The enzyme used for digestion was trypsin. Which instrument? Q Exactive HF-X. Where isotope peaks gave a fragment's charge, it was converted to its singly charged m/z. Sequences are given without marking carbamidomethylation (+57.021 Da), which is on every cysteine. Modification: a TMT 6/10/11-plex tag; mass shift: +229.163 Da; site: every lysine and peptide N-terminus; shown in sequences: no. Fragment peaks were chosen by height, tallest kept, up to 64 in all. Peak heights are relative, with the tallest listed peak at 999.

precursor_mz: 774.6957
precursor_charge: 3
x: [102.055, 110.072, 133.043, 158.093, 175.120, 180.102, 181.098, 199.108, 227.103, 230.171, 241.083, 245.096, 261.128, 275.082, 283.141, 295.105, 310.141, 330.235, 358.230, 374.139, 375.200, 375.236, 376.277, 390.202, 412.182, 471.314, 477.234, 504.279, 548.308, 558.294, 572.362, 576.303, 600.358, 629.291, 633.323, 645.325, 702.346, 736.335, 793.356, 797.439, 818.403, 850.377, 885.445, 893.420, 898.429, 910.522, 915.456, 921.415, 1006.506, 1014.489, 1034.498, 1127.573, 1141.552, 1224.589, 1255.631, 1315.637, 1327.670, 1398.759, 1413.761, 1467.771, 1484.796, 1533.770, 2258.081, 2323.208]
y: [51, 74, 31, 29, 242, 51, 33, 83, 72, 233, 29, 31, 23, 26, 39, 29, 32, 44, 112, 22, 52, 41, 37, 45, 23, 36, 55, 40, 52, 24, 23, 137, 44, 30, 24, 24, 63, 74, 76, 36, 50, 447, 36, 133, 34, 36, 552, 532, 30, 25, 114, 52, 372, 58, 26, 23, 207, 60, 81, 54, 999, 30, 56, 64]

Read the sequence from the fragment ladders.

For precursor m/z 774.6957 and charge 3+: neutral mass 2321.065 Da.

For the y series, read from the C-terminus and start from water plus a proton (19.018):
y1 175.120: +156.102 = R
y3 375.236: +200.116 = possibly L/I + S, or T + V (order not shown)
y4 504.279: +129.043 = E
y5 633.323: +129.044 = E
y7 818.403: +185.080 = possibly A + N, or G + Q (order not shown)
y8 915.456: +97.053 = P
y10 1141.552: +226.096 = possibly E + P (order not shown)
From the last y ion up to MH+: 1180.52 = an open gap

The b series goes from the N-terminus, and its starting value is a proton (1.007):
b1 390.202: +389.195 = C(+57.02) with the terminal +229.16
b2 477.234: +87.032 = S
b3 576.303: +99.069 = V
b4 736.335: +160.032 = C(+57.02)
b5 793.356: +57.021 = G
b6 850.377: +57.021 = G
b7 921.415: +71.038 = A
b8 1034.498: +113.083 = L/I

The complement of y 1141.552 lies 147.03 from b 1034.498: M(+15.99)

From these steps alone: CSVCGGALM(+15.99)[226.096]P[185.080]EE[200.116]R. Leu and Ile weigh the same, so both are written L.

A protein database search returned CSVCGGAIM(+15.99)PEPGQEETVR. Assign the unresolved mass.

PE weighs 226.095, for the gap of 226.096.
GQ weighs 185.080, for the gap of 185.080.
TV weighs 200.116, for the gap of 200.116.
Whole peptide: calculated 2321.065 Da, measured 2321.065.

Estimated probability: 99%
Peaks accounted for:
- E immonium, 102.06
- C(cam) immonium, 133.04
- y1-17, 158.09
- y1, 175.12
- internal PE-28, 199.11
- internal PE, 227.10
- intact tag, 230.17
- internal M(+15.99)P, 245.10
- internal IM(+15.99), 261.13
- internal CGG, 275.08
- internal PGQ, 283.14
- internal M(+15.99)PE, 374.14
- y3, 375.24
- b1, 390.20
- internal EPGQ, 412.18
- b2, 477.23
- y4, 504.28
- a3, 548.31
- b3-18, 558.29
- b3, 576.30
- y5, 633.32
- b4, 736.34
- b5, 793.36
- y7, 818.40
- b6, 850.38
- a7, 893.42
- y8-17, 898.43
- y8, 915.46
- b7, 921.42
- a8, 1006.51
- b8, 1034.50
- y10, 1141.55
- y11-64, 1224.59